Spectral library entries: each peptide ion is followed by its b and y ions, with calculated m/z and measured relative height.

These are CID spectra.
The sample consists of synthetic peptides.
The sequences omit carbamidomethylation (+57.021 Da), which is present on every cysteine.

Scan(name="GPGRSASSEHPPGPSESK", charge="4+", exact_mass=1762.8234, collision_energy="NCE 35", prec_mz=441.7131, data=[(155.081, 30, "b2"), (234.145, 140, "y2"), (263.640, 50, "b6++"), (274.140, 10, "y5++"), (307.156, 20, "b7++"), (322.818, 20, "b10+++"), (351.177, 50, "y7++"), (355.505, 20, "y10+++"), (368.204, 30, "b4"), (384.516, 20, "y11+++"), (399.703, 330, "y8++"), (406.527, 70, "b13+++"), (413.526, 50, "y12+++"), (415.194, 10, "b9++"), (450.219, 10, "y4"), (455.236, 40, "b5"), (466.216, 30, "y14+++"), (468.233, 30, "y9++"), (483.723, 360, "b10++"), (510.903, 70, "b16+++"), (518.250, 10, "y15+++"), (526.273, 50, "b6"), (532.249, 80, "b11++"), (532.754, 30, "y10++"), (537.257, 999, "y16+++"), (547.272, 20, "y5"), (569.608, 30, "y17+++"), (576.270, 120, "y11++"), (609.286, 110, "b13++"), (613.305, 20, "b7"), (619.786, 180, "y12++"), (701.346, 70, "y7"), (765.850, 10, "b16++"), (798.399, 40, "y8"), (829.380, 10, "b9")])

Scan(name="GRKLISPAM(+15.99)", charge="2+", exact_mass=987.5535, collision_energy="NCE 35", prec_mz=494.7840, data=[(166.053, 470, "y1"), (214.130, 40, "b2"), (237.090, 180, "y2"), (334.143, 979, "y3"), (342.225, 50, "b3"), (376.742, 180, "b7++"), (388.223, 20, "y7++"), (412.261, 919, "b8++"), (421.175, 999, "y4"), (455.309, 130, "b4"), (466.273, 100, "y8++"), (534.259, 30, "y5"), (568.393, 959, "b5"), (647.343, 20, "y6"), (655.425, 769, "b6"), (752.478, 50, "b7"), (775.438, 50, "y7"), (823.515, 869, "b8")])

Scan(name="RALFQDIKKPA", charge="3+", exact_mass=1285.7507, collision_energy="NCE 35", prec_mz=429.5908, data=[(171.118, 20, "b3++"), (187.108, 180, "y2"), (222.152, 30, "y4++"), (228.146, 30, "b2"), (244.653, 70, "b4++"), (278.694, 999, "y5++"), (308.682, 70, "b5++"), (315.203, 180, "y3"), (336.208, 80, "y6++"), (341.230, 380, "b3"), (366.195, 50, "b6++"), (400.237, 150, "y7++"), (422.737, 40, "b7++"), (443.298, 280, "y4"), (473.771, 30, "y8++"), (486.785, 50, "b8++"), (488.298, 480, "b4"), (530.313, 10, "y9++"), (550.832, 270, "b9++"), (556.382, 80, "y5"), (565.832, 50, "y10++"), (599.359, 20, "b10++"), (616.357, 100, "b5"), (671.409, 170, "y6"), (731.383, 729, "b6"), (799.467, 10, "y7"), (844.468, 60, "b7"), (972.562, 40, "b8")])

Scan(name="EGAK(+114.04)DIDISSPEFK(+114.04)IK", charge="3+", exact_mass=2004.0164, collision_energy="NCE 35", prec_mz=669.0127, data=[(260.197, 30, "y2"), (325.205, 10, "y4++"), (438.253, 949, "y6++"), (478.738, 30, "b8++"), (481.769, 310, "y7++"), (500.246, 50, "b4"), (502.335, 50, "y3"), (522.254, 40, "b9++"), (525.285, 200, "y8++"), (565.770, 30, "b10++"), (581.827, 230, "y9++"), (614.296, 40, "b11++"), (615.273, 50, "b5"), (639.340, 130, "y10++"), (649.403, 140, "y4"), (695.882, 70, "y11++"), (728.357, 20, "b6"), (752.352, 60, "b13++"), (753.396, 130, "y12++"), (778.446, 110, "y5"), (843.384, 110, "b7"), (873.421, 40, "b14++"), (874.465, 40, "y13++"), (875.499, 999, "y6"), (909.983, 20, "y14++"), (929.963, 100, "b15++"), (938.494, 160, "y15++"), (956.468, 60, "b8"), (962.531, 220, "y7"), (1043.500, 50, "b9"), (1049.563, 200, "y8"), (1130.532, 80, "b10"), (1162.647, 10, "y9")])

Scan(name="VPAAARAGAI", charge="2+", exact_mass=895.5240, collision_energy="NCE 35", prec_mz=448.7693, data=[(197.128, 50, "b2"), (268.166, 20, "b3"), (339.203, 20, "b4"), (350.709, 20, "y8++"), (383.222, 50, "b9++"), (399.235, 999, "y9++"), (487.299, 20, "y5"), (558.336, 70, "y6"), (629.373, 70, "y7"), (700.410, 190, "y8"), (765.437, 20, "b9"), (797.463, 30, "y9")])

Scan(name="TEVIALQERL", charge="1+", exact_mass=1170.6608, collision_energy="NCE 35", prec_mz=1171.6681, data=[(417.246, 10, "y3"), (443.250, 20, "b4"), (514.287, 70, "b5"), (545.304, 40, "y4"), (627.371, 40, "b6"), (658.388, 50, "y5"), (729.425, 60, "y6"), (755.430, 20, "b7"), (842.509, 40, "y7"), (884.472, 40, "b8"), (941.578, 999, "y8"), (1040.573, 350, "b9"), (1070.620, 40, "y9")])

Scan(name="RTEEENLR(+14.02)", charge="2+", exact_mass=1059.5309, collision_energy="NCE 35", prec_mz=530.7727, data=[(189.135, 719, "y1"), (258.156, 150, "b2"), (258.624, 60, "b4++"), (273.156, 20, "y4++"), (302.219, 260, "y2"), (323.146, 10, "b5++"), (337.677, 80, "y5++"), (387.199, 310, "b3"), (402.198, 90, "y6++"), (416.262, 689, "y3"), (436.709, 280, "b7++"), (452.722, 150, "y7++"), (516.241, 659, "b4"), (545.304, 559, "y4"), (645.284, 589, "b5"), (674.347, 599, "y5"), (759.327, 559, "b6"), (803.389, 380, "y6"), (872.411, 999, "b7"), (904.437, 480, "y7")])

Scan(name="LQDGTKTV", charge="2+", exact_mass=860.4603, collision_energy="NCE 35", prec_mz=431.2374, data=[(219.134, 83, "y2"), (224.642, 150, "y4++"), (242.150, 416, "b2"), (322.174, 50, "b6++"), (347.229, 33, "y3"), (357.177, 117, "b3"), (372.698, 100, "b7++"), (374.695, 133, "y7++"), (414.198, 150, "b4"), (448.277, 17, "y4"), (505.298, 150, "y5"), (515.246, 33, "b5"), (620.325, 999, "y6"), (643.341, 100, "b6"), (744.389, 100, "b7"), (748.384, 33, "y7")])

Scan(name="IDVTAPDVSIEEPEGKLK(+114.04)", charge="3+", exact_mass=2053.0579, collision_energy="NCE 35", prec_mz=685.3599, data=[(229.118, 110, "b2"), (328.187, 80, "b3"), (393.229, 60, "y6++"), (429.234, 60, "b4"), (457.751, 10, "y7++"), (500.271, 110, "b5"), (502.335, 20, "y3"), (522.272, 20, "y8++"), (559.356, 20, "y4"), (578.814, 20, "y9++"), (622.330, 30, "y10++"), (671.864, 20, "y11++"), (777.904, 849, "y13++"), (785.452, 120, "y6"), (813.423, 619, "y14++"), (863.947, 959, "y15++"), (898.452, 20, "b9"), (913.481, 859, "y16++"), (914.494, 999, "y7"), (1043.537, 20, "y8")])

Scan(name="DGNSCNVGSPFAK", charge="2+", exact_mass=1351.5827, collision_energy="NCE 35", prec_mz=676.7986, data=[(218.150, 40, "y2"), (287.099, 30, "b3"), (365.218, 30, "y3"), (374.131, 60, "b4"), (462.271, 649, "y4"), (490.237, 20, "y9++"), (533.753, 20, "y10++"), (534.161, 60, "b5"), (549.303, 210, "y5"), (590.774, 80, "y11++"), (606.325, 999, "y6"), (619.285, 160, "y12++"), (648.204, 70, "b6"), (705.393, 160, "y7"), (747.273, 250, "b7"), (804.294, 60, "b8"), (819.436, 210, "y8"), (891.326, 200, "b9"), (979.467, 170, "y9"), (1066.499, 140, "y10"), (1135.447, 40, "b11"), (1206.484, 80, "b12")])

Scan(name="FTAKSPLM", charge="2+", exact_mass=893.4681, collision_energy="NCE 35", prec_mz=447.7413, data=[(150.058, 340, "y1"), (249.123, 420, "b2"), (263.142, 20, "y2"), (316.674, 70, "b6++"), (360.195, 110, "y3"), (373.216, 150, "b7++"), (374.207, 30, "y7++"), (535.287, 30, "b5"), (575.322, 70, "y5"), (632.340, 30, "b6"), (646.359, 999, "y6"), (745.424, 919, "b7"), (747.407, 90, "y7")])

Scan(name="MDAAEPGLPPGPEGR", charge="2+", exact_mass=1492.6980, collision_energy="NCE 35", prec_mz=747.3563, data=[(318.112, 20, "b3"), (389.149, 20, "b4"), (458.236, 10, "y4"), (488.764, 30, "y10++"), (515.257, 20, "y5"), (518.192, 210, "b5"), (553.285, 20, "y11++"), (612.310, 20, "y6"), (624.323, 10, "y13++"), (672.266, 10, "b7"), (709.363, 999, "y7"), (785.350, 739, "b8"), (822.447, 20, "y8"), (879.468, 10, "y9"), (882.403, 20, "b9"), (976.521, 729, "y10"), (1105.564, 40, "y11")])

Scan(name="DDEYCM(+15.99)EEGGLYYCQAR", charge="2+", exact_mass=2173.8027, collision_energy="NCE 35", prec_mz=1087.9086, data=[(360.104, 30, "b3"), (374.215, 50, "y3"), (523.167, 30, "b4"), (534.245, 390, "y4"), (683.198, 40, "b5"), (697.309, 869, "y5"), (746.813, 20, "y12++"), (826.829, 170, "y13++"), (830.233, 60, "b6"), (860.372, 999, "y6"), (908.360, 280, "y14++"), (959.276, 130, "b7"), (972.882, 70, "y15++"), (973.456, 180, "y7"), (1030.477, 280, "y8"), (1145.340, 80, "b9"), (1202.361, 80, "b10"), (1216.542, 290, "y10"), (1315.445, 450, "b11"), (1345.584, 180, "y11"), (1478.509, 440, "b12"), (1492.620, 160, "y12"), (1641.572, 290, "b13"), (1652.650, 150, "y13"), (1801.603, 40, "b14"), (1929.661, 50, "b15")])

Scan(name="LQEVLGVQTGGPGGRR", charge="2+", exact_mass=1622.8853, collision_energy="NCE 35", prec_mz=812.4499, data=[(242.150, 70, "b2"), (331.220, 20, "y2"), (371.193, 230, "b3"), (388.242, 10, "y3"), (443.236, 50, "y9++"), (445.263, 10, "y4"), (470.261, 170, "b4"), (492.770, 70, "y10++"), (521.281, 130, "y11++"), (542.316, 70, "y5"), (577.823, 150, "y12++"), (583.345, 100, "b5"), (599.337, 70, "y6"), (627.357, 999, "y13++"), (640.366, 90, "b6"), (656.359, 80, "y7"), (691.879, 280, "y14++"), (725.394, 30, "b15++"), (739.435, 180, "b7"), (755.908, 160, "y15++"), (757.406, 140, "y8"), (867.493, 100, "b8"), (885.465, 140, "y9"), (968.541, 60, "b9"), (984.533, 20, "y10"), (1025.563, 340, "b10"), (1041.555, 110, "y11"), (1082.584, 50, "b11"), (1154.639, 80, "y12"), (1236.658, 140, "b13"), (1253.707, 30, "y13"), (1293.680, 10, "b14"), (1382.750, 10, "y14"), (1449.781, 230, "b15")])